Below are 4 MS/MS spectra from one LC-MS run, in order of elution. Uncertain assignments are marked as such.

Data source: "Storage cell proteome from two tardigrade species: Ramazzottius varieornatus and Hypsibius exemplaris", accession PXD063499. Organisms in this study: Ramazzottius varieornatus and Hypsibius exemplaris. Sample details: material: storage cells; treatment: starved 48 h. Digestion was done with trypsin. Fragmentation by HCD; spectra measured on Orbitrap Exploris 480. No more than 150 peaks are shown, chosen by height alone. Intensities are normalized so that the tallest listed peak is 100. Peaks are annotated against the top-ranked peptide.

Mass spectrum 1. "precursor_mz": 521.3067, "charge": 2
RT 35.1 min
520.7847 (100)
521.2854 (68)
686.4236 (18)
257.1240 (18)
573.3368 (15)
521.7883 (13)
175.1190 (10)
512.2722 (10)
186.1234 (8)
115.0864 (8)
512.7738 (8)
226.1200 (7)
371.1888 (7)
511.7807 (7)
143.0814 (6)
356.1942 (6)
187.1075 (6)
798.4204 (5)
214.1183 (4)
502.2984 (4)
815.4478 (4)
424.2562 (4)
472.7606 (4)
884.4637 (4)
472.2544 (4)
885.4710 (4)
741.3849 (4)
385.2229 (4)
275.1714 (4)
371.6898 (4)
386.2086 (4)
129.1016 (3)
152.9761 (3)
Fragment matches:
275.17	y2
502.30	y4
573.34	y5
686.42	y6
143.08	b2
257.12	b3
356.19	b4
129.10	y1-H2O
386.21	y3-NH3
115.09	a2
186.12	internal-NV-CO
214.12	internal-NV
Interpretation: AANVIAVQQK
Probability: 98%

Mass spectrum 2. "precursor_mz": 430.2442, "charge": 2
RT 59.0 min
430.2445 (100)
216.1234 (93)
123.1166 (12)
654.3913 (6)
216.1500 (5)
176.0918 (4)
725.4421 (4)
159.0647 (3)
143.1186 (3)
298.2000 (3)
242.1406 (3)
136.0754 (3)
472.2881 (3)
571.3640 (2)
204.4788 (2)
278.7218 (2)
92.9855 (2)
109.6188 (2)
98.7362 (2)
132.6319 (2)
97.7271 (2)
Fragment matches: no assignments
Interpretation: no reliable match

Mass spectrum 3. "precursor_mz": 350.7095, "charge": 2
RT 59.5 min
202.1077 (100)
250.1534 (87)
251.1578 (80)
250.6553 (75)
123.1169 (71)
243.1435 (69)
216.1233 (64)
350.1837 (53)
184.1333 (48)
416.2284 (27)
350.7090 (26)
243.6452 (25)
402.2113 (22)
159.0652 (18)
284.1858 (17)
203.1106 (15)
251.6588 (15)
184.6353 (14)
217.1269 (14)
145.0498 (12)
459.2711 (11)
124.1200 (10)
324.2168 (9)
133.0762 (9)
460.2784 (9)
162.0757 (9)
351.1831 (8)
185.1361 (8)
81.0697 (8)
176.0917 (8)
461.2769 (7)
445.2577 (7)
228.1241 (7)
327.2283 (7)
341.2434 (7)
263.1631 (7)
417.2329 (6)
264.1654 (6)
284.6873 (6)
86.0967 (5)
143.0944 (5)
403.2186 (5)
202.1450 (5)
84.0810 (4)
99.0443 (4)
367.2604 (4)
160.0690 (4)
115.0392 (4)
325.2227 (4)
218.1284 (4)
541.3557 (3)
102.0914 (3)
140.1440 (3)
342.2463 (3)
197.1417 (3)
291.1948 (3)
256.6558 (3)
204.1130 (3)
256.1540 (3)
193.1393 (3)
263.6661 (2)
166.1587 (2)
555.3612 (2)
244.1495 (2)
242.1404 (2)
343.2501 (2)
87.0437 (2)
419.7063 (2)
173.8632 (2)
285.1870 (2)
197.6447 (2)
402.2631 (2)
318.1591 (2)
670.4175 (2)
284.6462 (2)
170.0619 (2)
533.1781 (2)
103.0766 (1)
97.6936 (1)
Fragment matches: no assignments
Interpretation: none found

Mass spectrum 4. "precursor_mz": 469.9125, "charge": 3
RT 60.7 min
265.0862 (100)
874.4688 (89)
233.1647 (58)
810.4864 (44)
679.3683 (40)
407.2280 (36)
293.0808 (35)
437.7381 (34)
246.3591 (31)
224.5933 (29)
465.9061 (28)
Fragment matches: no assignments
Interpretation: no reliable match